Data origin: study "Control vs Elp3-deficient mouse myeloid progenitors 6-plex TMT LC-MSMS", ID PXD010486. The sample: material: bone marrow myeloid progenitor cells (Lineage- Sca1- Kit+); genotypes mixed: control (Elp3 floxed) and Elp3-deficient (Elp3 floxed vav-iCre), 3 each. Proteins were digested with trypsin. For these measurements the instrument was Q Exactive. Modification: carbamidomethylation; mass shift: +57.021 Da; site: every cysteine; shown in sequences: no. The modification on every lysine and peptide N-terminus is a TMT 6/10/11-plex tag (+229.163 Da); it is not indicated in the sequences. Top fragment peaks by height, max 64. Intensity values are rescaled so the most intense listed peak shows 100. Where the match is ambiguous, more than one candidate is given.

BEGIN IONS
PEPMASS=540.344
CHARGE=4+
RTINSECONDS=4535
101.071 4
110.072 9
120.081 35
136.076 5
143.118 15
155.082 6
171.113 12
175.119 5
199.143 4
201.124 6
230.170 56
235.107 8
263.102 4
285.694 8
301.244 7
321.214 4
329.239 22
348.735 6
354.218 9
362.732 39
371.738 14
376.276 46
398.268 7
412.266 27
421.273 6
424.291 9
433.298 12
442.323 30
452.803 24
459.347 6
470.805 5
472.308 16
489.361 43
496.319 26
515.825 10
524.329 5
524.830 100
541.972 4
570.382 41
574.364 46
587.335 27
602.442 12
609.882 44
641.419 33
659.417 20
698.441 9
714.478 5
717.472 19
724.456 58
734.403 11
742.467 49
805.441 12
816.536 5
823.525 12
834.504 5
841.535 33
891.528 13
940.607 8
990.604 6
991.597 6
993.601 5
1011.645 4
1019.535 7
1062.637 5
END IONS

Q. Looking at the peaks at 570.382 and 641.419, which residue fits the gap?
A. Delta = 71.037; match: alanine (A) (residue mass 71.037).

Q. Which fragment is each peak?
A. y1 376.276 | y2 433.298 | y4(2+) 424.291 | y5(2+) 452.803 | y6(2+) 496.319 | y7(2+) 524.830 | y8(2+) 574.364 | y9(2+) 609.882 | y10(2+) 659.417 | b1 329.239 | b2 442.323 | b3 570.382 | b4 641.419 | b5 742.467 | b6 841.535 | b7 940.607 | b8 1011.645 | y7-H2O(2+) 515.825 | b5-H2O 724.456 | b6-H2O 823.525 | a1 301.244 | int. VA-CO 143.118 | int. VA 171.113 | int. VV 199.143 | int. TV 201.124 | int. GGK 472.308 | immonium Q 101.071 | whole tag 230.170

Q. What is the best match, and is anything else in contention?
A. VLQATVVAVGSGGKGK (0.99)

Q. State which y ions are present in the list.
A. y1, y2, y4, y5, y6, y7, y8, y9 and y10.

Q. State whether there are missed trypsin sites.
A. Missed cleavage count: 1; located after K14.

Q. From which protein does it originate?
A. 10 kDa heat shock protein, mitochondrial (Hspe1, Q64433), residues 41 to 56 (other genes whose proteins hold it: 1).

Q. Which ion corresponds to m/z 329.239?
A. The signal at m/z 329.239 corresponds to b1, namely the first residue (V), charge 1+.